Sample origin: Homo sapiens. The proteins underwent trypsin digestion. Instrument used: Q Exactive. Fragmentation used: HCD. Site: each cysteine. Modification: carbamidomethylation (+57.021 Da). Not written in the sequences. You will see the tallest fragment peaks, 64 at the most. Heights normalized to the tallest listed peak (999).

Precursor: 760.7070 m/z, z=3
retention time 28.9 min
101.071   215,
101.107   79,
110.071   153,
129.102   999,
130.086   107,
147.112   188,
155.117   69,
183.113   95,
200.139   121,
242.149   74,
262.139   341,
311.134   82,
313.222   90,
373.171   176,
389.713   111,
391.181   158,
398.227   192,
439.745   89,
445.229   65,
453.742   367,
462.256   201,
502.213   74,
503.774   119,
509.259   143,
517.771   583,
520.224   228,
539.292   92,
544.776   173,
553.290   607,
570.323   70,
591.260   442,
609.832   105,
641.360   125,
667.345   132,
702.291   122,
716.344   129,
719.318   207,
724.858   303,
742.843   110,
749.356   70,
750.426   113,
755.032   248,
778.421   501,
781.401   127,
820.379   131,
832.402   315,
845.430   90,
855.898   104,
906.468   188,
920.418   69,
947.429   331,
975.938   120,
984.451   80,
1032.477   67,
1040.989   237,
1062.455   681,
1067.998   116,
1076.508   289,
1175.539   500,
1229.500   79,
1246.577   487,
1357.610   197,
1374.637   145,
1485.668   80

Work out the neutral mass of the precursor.
2279.099 Da, obtained as 3 × (m/z − 1.00728).

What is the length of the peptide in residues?
20 residues.

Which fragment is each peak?
- 129.102: y1-H2O
- 1062.455: y9
- 553.290: b10++
- 517.771: b9++
- 778.421: b7
- 1175.539: y10
- 1246.577: y11
- 591.260: y5
- 453.742: b8++
- 262.139: y2
- 947.429: y8
- 832.402: y7
- 724.858: b13++
- 1076.508: y19++
- 755.032: parent-NH3+++
- 1040.989: y18++
- 520.224: y4
- 101.071: imm Q
- 719.318: y6
- 1357.610: y12-NH3
- 906.468: b8
- 147.112: y1
- 373.171: y3-H2O
- 544.776: b10-NH3++
- 391.181: y3
- 110.071: imm H
- 1374.637: y12
- 509.259: b9-NH3++
- 667.345: b12++
- 820.379: y14++
- 716.344: b13-NH3++
- 781.401: b14++
- 641.360: b6
- 702.291: y6-NH3
- 200.139: b2
- 975.938: y17-NH3++
- 1067.998: y19-NH3++
- 750.426: a7
- 389.713: b7++
- 742.843: y13-H2O++
- 130.086: y1-NH3
- 609.832: b11++
- 855.898: y15++
- 183.113: b2-NH3
- 313.222: b3
- 845.430: b15++
- 984.451: y17++
- 1485.668: y13-NH3
- 101.107: a1
- 502.213: y4-H2O
- 242.149: internal LQ
- 570.323: b5
- 920.418: y16++
- 1032.477: y18-NH3++
- 445.229: b8-NH3++

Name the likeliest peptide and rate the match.
1. KALQEAHQQALDDLQAEEDK (0.99)

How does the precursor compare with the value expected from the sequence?
Calculated m/z 760.7083 implies an error of -1.7 ppm.

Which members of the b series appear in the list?
b2, b3, b5, b6, b7, b8, b9, b10, b11, b12, b13, b14 and b15.

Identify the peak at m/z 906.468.
m/z 906.468, ion b8, the first 8 residues (KALQEAHQ), charge 1+.

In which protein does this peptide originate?
Myosin-3 (MYH3, P11055), residues 998 to 1017 (shared; other genes: 1).